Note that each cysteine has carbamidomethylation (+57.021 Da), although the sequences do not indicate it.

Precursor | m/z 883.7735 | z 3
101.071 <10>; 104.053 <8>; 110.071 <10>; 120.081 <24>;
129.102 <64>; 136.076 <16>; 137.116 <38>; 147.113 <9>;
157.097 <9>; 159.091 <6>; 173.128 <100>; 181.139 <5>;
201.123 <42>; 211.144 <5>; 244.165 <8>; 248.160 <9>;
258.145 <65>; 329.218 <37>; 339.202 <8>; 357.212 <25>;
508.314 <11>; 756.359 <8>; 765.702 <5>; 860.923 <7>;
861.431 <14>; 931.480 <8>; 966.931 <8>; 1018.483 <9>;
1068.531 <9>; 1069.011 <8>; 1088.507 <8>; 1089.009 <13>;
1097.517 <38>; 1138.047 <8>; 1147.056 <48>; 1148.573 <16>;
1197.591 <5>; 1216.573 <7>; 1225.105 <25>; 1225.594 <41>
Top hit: SIGVVGTAEDNRSHSAHFFEFLTK, 99%
Calculated mass: 2648.2983 Da
Order not fixed by the main ion series: S1-I2, A8-D10, N11-H17, F18-E20, F21-L22
Assignments:
101.071 <10> ?; 104.053 <8> ?; 110.071 <10> imm(H); 120.081 <24> imm(F);
129.102 <64> y1-H2O; 136.076 <16> ?; 137.116 <38> ?; 147.113 <9> y1;
157.097 <9> int. GV; 159.091 <6> ?; 173.128 <100> a2; 181.139 <5> ?;
201.123 <42> b2; 211.144 <5> ?; 244.165 <8> ?; 248.160 <9> y2;
258.145 <65> b3; 329.218 <37> a4; 339.202 <8> b4-H2O; 357.212 <25> b4;
508.314 <11> y4; 756.359 <8> ?; 765.702 <5> ?; 860.923 <7> y14++;
861.431 <14> ?; 931.480 <8> y7; 966.931 <8> ?; 1018.483 <9> y17++;
1068.531 <9> ?; 1069.011 <8> y18++; 1088.507 <8> y19-H2O++; 1089.009 <13> y19-NH3++;
1097.517 <38> y19++; 1138.047 <8> y20-H2O++; 1147.056 <48> y20++; 1148.573 <16> ?;
1197.591 <5> ?; 1216.573 <7> y22-NH3++; 1225.105 <25> y22++; 1225.594 <41> ?

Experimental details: The sample was taken from Homo sapiens. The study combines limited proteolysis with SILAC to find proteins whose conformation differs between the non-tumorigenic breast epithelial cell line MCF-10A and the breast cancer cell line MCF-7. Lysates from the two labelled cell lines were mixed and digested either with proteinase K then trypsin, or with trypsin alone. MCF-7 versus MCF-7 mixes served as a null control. SILAC-labelled cell lysates mixed, limited proteolysis with proteinase K followed by trypsin (double digestion) or trypsin only (single digestion); bottom-up LC-MS/MS on a Q Exactive, three technical injections per biological replicate. Conditions of this sample: material: cell lysate; method: SILAC, Q Exactive; silac pair: MCF-10A vs MCF-7. Fragmentation type: HCD.